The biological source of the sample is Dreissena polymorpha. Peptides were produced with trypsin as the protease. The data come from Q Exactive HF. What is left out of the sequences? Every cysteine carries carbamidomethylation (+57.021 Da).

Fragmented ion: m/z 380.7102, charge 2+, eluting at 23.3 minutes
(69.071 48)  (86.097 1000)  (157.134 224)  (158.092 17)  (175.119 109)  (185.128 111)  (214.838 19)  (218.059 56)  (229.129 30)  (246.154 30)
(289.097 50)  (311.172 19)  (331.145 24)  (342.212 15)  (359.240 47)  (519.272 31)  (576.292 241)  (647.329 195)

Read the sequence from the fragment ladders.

The precursor appears at m/z 380.7102 with charge 2+; its neutral mass is 759.406 Da.

y fragments, read from the C-terminus, starting with one water and one proton (19.018):
y1 175.119: +156.101 = R
y2 246.154: +71.035 = A
y3 359.240: +113.086 = L/I
y4 519.272: +160.032 = C(+57.02)
y5 576.292: +57.020 = G
y6 647.329: +71.037 = A
From the final y ion to the whole peptide (MH+): 113.08 = L/I

Record: peptide IAGCIAR, matched; mass 759.406 Da, calculated. The masses do not tell L from I, so that choice is not read from the ladders.

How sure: 0.99
Interpreted peaks: {"175.119": "y1", "246.154": "y2", "359.240": "y3", "519.272": "y4", "576.292": "y5", "647.329": "y6", "185.128": "b2", "158.092": "y1-NH3", "229.129": "y2-NH3", "342.212": "y3-NH3", "157.134": "a2", "218.059": "GC internal", "289.097": "AGC internal", "331.145": "GCI internal", "86.097": "immonium L/I"}